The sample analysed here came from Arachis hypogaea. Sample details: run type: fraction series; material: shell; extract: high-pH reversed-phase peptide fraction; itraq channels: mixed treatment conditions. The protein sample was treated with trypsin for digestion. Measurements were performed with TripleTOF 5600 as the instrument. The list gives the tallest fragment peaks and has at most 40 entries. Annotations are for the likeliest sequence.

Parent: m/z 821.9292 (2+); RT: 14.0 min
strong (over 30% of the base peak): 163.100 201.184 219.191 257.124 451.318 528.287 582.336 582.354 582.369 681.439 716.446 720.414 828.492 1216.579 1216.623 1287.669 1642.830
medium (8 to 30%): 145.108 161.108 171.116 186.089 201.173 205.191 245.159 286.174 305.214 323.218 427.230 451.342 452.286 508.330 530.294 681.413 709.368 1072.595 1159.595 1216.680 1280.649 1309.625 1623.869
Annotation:
y1 +K(+304.21)	451.318
y2 +M	582.354
y3 +V	681.439
y4 +F	828.492
y7 +SDE	1159.595
y8 +G	1216.623
y9 +A	1287.669
b2 +VA	171.116
b5 +GQA	427.230
internal AGQ	257.124
tag ion	305.214
Ranking:
  VAGQAGSDEFVMK(+304.21)	99%
PTMs: an iTRAQ 8-plex tag on K13
Precursor error: +6.0 ppm
Intensity explained: 32%
Order not fixed by the main ion series: V1-A2, G3-Q4, S7-E9